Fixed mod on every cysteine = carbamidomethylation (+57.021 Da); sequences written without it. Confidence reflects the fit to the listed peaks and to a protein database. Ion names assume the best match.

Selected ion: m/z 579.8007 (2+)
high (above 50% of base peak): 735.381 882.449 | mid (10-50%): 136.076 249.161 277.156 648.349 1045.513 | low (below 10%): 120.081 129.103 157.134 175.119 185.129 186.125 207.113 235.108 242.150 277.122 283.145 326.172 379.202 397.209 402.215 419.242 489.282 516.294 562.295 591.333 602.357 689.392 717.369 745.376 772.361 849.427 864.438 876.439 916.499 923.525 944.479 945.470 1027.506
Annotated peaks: 175.12 y(1) +R | 419.24 y(3) +PF | 591.33 y(5) +TA | 648.35 y(6) +G | 735.38 y(7) +S | 882.45 y(8) +F | 1045.51 y(9) +Y | 277.16 b(2) +IY | 402.22 y(3)-NH3 | 717.37 y(7)-H2O | 864.44 y(8)-H2O | 1027.51 y(9)-H2O | 249.16 a(2) | 207.11 int. FS-CO | 235.11 int. FS | 120.08 imm. F | 136.08 imm. Y
Leading candidate: IYFSGTAPFR
Confidence: confident, 99%
Also possible: none
Modified residues: none; Formula: C56H79N13O14; Calculated mass: 1157.5869 Da; Share of listed intensity explained: 81%; Bond coverage: 7 of 9; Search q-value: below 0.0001; From protein: Twitchin (unc-22, Q23551); Protein's organism: Caenorhabditis elegans; Stretches of unproven order: T6-A7, P8-F9

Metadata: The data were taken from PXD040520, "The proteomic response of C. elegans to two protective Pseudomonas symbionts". The analysed material came from Caenorhabditis elegans. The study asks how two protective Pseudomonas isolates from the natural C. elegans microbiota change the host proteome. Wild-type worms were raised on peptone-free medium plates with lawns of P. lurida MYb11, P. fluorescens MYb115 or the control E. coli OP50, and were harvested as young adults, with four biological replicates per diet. About 1,500 worms per replicate were lysed with SDS/guanidinium buffer, sonicated with glass beads, reduced, alkylated and digested by SP3. Label-free DDA HCD nanoLC-MS/MS used a 2 h gradient on a 50 cm C18 column with an Orbitrap Fusion Lumos. Sample details: material: whole body; genotype: wild type; treatment: Escherichia coli OP50 (control); time: 12 h post L4 (young adult); medium: peptone-free medium plates. The peptides result from digestion with trypsin. The measurements used Orbitrap Fusion Lumos as the mass spectrometer and HCD for fragmentation.